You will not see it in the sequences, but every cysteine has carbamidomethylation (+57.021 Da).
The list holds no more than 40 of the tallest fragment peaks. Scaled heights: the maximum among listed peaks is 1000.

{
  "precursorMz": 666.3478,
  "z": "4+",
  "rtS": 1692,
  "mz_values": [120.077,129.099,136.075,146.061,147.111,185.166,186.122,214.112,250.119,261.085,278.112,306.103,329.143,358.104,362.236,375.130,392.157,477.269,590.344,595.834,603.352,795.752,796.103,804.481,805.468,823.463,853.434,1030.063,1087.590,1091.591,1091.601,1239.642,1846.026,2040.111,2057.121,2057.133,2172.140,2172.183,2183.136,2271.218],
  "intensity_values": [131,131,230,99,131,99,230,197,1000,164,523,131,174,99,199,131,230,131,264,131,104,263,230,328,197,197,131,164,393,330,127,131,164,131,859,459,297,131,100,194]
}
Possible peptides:
  NYNVDPNSIGRLEVGTETLLDKSK	confident
Formula: C114H188N32O41
Calculated monoisotopic mass: 2661.3610 Da
Precursor error: +0.4 ppm
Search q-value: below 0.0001
Interpreted peaks: y1 at 147.11, y3 at 362.24, y4 at 477.27, y5 at 590.34, y7 at 804.48, y10 at 1091.59, y11++ at 595.83, y15++ at 823.46, y17 at 1846.03, y19 at 2057.12, y20 at 2172.14, y21 at 2271.22, y22+++ at 795.75, b2 at 278.11, b3 at 392.16, y19-NH3 at 2040.11, b2-NH3 at 261.09, b3-NH3 at 375.13, a2 at 250.12, NVD internal at 329.14, Y immonium at 136.08

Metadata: Sample conditions: organism: Schwanniomyces etchellsii; strain: CECT 11406; material: yeast cells. Proteins were subjected to digestion with trypsin. Measurements were performed with TripleTOF 6600+ as the instrument.